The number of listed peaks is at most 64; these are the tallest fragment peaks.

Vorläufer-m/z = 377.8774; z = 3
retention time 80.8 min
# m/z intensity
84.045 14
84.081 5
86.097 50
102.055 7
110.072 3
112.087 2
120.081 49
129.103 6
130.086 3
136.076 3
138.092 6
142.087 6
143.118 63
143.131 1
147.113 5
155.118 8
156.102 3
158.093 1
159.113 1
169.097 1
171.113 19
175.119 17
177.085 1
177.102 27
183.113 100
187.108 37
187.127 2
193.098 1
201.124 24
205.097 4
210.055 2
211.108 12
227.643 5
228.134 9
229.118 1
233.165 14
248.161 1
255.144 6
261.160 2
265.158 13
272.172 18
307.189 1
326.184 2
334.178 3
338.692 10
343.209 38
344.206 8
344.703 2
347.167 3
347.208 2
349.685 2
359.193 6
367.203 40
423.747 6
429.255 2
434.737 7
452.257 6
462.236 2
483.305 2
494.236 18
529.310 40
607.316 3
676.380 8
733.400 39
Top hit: EVGLGFK[Carboxymethyl]APR
How sure: 75%
Not ruled out: none of these [25%]
Precursor neutral mass: 1130.610 Da
Labelled peaks:
84.05	immonium E-H2O
86.10	immonium L/I
102.06	a1
112.09	immonium R-NH3
120.08	immonium F
143.12	int. GL-CO
158.09	y1-NH3
169.10	int. AP
171.11	int. GL
175.12	y1
177.10	int. GF-CO
201.12	a2
205.10	int. GF
211.11	b2-H2O
228.13	int. GLG
229.12	b2
255.14	y2-NH3
265.16	y4++
272.17	y2
326.18	y3-NH3
334.18	int. FK[Carboxymethyl]
338.69	y5++
343.21	y3
367.20	y6++
423.75	y7++
452.26	y8++
462.24	int. GFK[Carboxymethyl]A
529.31	y4
676.38	y5
733.40	y6

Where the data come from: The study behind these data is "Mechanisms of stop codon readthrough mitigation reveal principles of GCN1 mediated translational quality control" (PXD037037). The study covers Caenorhabditis elegans and Homo sapiens. The digestion used trypsin. Fragmentation: HCD; instrument: Q Exactive HF.